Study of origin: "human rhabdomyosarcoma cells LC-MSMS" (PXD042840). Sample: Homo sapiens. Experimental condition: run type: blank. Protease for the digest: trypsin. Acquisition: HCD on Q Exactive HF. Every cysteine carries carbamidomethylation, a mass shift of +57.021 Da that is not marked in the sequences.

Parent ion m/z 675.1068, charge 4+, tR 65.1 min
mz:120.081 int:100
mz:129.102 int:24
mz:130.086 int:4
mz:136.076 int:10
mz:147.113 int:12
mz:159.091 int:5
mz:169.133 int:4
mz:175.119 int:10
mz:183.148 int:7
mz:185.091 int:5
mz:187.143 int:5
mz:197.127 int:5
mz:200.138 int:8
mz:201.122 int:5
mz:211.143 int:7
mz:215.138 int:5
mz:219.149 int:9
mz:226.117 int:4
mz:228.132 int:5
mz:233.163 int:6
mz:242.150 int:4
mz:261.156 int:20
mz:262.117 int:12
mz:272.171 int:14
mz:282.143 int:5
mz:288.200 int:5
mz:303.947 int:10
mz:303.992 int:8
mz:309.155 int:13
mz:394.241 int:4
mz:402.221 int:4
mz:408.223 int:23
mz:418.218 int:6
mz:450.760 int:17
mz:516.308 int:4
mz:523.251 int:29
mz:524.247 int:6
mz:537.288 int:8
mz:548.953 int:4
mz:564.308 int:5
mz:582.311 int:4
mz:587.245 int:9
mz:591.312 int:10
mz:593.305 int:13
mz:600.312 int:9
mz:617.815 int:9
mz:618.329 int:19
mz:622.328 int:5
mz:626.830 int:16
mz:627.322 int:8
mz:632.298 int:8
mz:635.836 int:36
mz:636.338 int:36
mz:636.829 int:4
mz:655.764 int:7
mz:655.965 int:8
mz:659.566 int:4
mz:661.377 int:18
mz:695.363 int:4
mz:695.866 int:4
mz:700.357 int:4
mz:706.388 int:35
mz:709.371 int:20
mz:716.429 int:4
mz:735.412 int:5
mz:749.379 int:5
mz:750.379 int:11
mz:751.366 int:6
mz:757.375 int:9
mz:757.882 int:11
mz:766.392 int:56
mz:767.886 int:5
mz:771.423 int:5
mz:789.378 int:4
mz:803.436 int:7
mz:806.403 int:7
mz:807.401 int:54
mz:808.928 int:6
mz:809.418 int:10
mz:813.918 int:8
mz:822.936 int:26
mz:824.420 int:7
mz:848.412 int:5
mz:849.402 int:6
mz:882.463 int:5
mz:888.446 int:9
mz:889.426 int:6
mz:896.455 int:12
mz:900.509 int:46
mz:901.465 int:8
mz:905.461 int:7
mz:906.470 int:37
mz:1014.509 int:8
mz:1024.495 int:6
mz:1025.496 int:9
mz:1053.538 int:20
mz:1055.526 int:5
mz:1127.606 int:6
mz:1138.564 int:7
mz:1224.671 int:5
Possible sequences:
1. KQKVEGTEPTTAFNLFVGNLN(+0.98)FNK | high
Modifications: deamidation on N21; Theoretical neutral mass: 2696.3810 Da; Precursor error: +6.3 ppm
Ions assigned: b(2)-H2O++ = 120.081; b(14)++ = 766.392; y(7) = 807.401; y(8) = 906.470; y(5) = 636.338; b(12)++ = 635.836; y(4) = 523.251; b(15)++ = 822.936; y(1)-H2O = 129.102; y(3) = 408.223; b(13)++ = 709.371; y(9) = 1053.538; y(2) = 261.156; b(12)-H2O++ = 626.830; int FN = 262.117; y(1) = 147.113; y(6) = 750.379; b(14)-NH3++ = 757.882; b(11)-H2O++ = 591.312; b(11)++ = 600.312; y(18)++ = 1014.509; b(12)-NH3++ = 627.322; b(8)-H2O = 882.463; y(1)-NH3 = 130.086; b(15)+++ = 548.953